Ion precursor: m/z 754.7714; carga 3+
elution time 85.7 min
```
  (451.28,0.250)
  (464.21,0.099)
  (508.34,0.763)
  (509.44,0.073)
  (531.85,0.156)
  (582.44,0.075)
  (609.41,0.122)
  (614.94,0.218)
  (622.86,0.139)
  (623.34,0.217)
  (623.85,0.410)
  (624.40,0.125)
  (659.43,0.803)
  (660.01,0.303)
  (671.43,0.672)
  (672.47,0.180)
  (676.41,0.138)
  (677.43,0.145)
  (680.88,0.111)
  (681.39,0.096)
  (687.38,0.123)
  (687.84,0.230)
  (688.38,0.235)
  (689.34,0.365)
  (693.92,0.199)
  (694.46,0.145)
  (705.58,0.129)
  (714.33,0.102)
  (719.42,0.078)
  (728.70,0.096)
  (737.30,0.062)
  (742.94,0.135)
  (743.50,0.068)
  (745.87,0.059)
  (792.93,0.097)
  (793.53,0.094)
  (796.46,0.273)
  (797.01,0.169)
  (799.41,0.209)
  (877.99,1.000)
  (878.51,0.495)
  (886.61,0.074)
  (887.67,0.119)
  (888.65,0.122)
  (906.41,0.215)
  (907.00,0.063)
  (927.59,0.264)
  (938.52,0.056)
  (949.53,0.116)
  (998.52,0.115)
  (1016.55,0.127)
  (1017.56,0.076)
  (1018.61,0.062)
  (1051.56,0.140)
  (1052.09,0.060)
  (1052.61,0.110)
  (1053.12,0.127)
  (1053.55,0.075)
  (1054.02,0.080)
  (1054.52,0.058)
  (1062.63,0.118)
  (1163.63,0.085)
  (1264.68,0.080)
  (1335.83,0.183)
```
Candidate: (+304.21)-TLGLPYLTTAQQYGK(+304.21)
Chance of being right: 0.99
PTMs: a TMTpro tag on the N-terminus and a TMTpro tag on K15 | Molecular formula: C92[13C]14H170N20[15N]4O29 | Precursor error: +0.3 ppm | From protein: Putative integrin-like protein (KY5_0175c, A0A291Q101) | Position in protein: 469-483 | Organism: Streptomyces formicae | Stretches of unproven order: T1-L4, P5-Y6
Annotated peaks:
```
  (451.28,0.250) y1
  (464.21,0.099) none
  (508.34,0.763) y2
  (509.44,0.073) y2 isotope
  (531.85,0.156) b7^2+
  (582.44,0.075) b8^2+
  (609.41,0.122) none
  (614.94,0.218) none
  (622.86,0.139) none
  (623.34,0.217) none
  (623.85,0.410) b9-H2O^2+
  (624.40,0.125) none
  (659.43,0.803) b10-H2O^2+
  (660.01,0.303) none
  (671.43,0.672) y3
  (672.47,0.180) y3 isotope
  (676.41,0.138) none
  (677.43,0.145) none
  (680.88,0.111) none
  (681.39,0.096) none
  (687.38,0.123) none
  (687.84,0.230) none
  (688.38,0.235) none
  (689.34,0.365) b4
  (693.92,0.199) none
  (694.46,0.145) none
  (705.58,0.129) none
  (714.33,0.102) none
  (719.42,0.078) none
  (728.70,0.096) none
  (737.30,0.062) none
  (742.94,0.135) none
  (743.50,0.068) none
  (745.87,0.059) none
  (792.93,0.097) none
  (793.53,0.094) none
  (796.46,0.273) b12^2+
  (797.01,0.169) none
  (799.41,0.209) y4
  (877.99,1.000) b13^2+
  (878.51,0.495) none
  (886.61,0.074) none
  (887.67,0.119) none
  (888.65,0.122) none
  (906.41,0.215) b14^2+
  (907.00,0.063) none
  (927.59,0.264) y5
  (938.52,0.056) none
  (949.53,0.116) b6
  (998.52,0.115) y6
  (1016.55,0.127) none
  (1017.56,0.076) none
  (1018.61,0.062) none
  (1051.56,0.140) none
  (1052.09,0.060) none
  (1052.61,0.110) none
  (1053.12,0.127) none
  (1053.55,0.075) none
  (1054.02,0.080) none
  (1054.52,0.058) none
  (1062.63,0.118) b7
  (1163.63,0.085) b8
  (1264.68,0.080) b9
  (1335.83,0.183) b10
```

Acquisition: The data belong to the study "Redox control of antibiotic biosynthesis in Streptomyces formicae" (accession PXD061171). Organism: Streptomyces formicae. The sample: material: whole-cell biomass; medium: SFM agar; time: 5 days growth. Proteins were digested with trypsin. Spectra were acquired by CID fragmentation; the instrument was Orbitrap Eclipse. Fragment m/z values are accurate only to about 0.5.